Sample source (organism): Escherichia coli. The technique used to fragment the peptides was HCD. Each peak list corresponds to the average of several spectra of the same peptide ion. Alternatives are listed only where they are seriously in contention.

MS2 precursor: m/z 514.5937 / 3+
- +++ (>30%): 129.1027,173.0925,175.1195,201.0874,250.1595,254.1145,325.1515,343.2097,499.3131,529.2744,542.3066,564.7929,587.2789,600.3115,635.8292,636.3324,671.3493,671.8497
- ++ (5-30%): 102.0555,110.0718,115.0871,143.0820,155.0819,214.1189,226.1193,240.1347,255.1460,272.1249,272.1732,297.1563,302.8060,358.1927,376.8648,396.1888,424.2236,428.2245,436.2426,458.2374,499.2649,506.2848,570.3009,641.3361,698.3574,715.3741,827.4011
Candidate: not identified